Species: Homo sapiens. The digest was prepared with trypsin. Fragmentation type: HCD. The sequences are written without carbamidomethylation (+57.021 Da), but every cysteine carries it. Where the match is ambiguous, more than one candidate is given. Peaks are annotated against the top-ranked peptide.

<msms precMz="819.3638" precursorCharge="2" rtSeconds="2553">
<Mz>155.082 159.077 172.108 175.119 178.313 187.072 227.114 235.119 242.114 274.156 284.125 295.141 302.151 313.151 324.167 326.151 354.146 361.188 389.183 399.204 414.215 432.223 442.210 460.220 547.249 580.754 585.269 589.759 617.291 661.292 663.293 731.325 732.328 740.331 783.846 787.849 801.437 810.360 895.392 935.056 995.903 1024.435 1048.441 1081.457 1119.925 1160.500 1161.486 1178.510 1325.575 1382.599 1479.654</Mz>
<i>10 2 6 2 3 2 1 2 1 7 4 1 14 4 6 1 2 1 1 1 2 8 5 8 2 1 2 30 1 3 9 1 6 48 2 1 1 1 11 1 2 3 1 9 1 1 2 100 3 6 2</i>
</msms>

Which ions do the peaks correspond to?
175.119  y1 +R
432.223  y3 +QE
547.249  y4 +D
661.292  y5 +N
732.328  y6 +A
895.392  y7 +Y
1024.435  y8 +E
1081.457  y9 +G
1178.510  y10 +P
589.759  y10 2+
1325.575  y11 +F
663.293  y11 2+
1382.599  y12 +G
1479.654  y13 +P
740.331  y13 2+
783.846  y14 2+ +S
159.077  b2 +AS
313.151  b4 +PG
460.220  b5 +F
414.215  y3-H2O
1160.500  y10-H2O
1161.486  y10-NH3
580.754  y10-H2O 2+
731.325  y13-H2O 2+
295.141  b4-H2O
442.210  b5-H2O
810.360  precursor-H2O 2+
155.082  PG internal
187.072  GE internal
242.114  SPG internal
284.125  PGE internal
302.151  PGF internal
389.183  SPGF internal
399.204  PGFP internal
585.269  PGFPGE internal

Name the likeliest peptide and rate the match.
ASPGFPGEYANDQER
Confidence in the match: 99%
Alternatives: -

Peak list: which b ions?
b2, b4 and b5.